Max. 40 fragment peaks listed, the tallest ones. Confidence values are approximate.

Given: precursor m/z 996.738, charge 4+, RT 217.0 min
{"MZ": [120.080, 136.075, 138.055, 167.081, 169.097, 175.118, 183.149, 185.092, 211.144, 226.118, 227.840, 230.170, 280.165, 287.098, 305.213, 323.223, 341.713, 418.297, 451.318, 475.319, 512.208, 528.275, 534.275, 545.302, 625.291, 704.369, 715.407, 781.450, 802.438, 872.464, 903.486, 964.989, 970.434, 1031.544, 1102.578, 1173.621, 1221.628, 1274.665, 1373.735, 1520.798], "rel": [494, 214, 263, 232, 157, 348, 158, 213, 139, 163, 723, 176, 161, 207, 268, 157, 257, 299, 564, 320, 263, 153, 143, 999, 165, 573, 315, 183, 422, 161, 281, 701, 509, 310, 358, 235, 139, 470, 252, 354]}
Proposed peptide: [+304.2071]-LGC[+57.0215]S[+79.9663]PANGNSTVPSLPDNNALFVTAAQTSGLPSSVR [very likely, 90%]
Mods: a TMTpro tag on the N-terminus, carbamidomethylation on C3 and phosphorylation on S4 | Chemical formula: C160[13C]7H273N46[15N]2O60PS | Intensity explained: 69% | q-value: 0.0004
Peak annotations: 545.302 y(5); 704.369 b(4)-H3PO4; 970.434 b(6); 120.080 Imm-F; 1274.665 y(13); 802.438 y(8); 1102.578 y(11); 1520.798 y(15); 175.118 y(1); 475.319 b(2); 715.407 y(7); 1031.544 y(10); 418.297 b(1); 903.486 y(9); 305.213 tag ion; 512.208 internal PDNNA; 1373.735 y(14); 1173.621 y(12); 167.081 internal PS-H2O; 185.092 internal PS; 625.291 internal PDNNAL; 872.464 b(6)-H3PO4; 183.149 internal LP-CO; 169.097 internal PA; 528.275 y(5)-NH3; 211.144 internal LP; 1221.628 y(24)(2+)

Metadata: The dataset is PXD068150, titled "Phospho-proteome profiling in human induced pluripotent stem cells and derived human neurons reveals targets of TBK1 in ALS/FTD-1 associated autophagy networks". Organism of origin: Homo sapiens. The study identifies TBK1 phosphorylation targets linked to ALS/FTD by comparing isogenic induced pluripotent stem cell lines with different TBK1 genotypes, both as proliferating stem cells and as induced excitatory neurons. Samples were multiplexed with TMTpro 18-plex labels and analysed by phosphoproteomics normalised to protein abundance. Conditions of this sample: method: TMTpro 18-plex, Orbitrap HCD MS2. Proteolysis: trypsin. The data were collected using HCD fragmentation.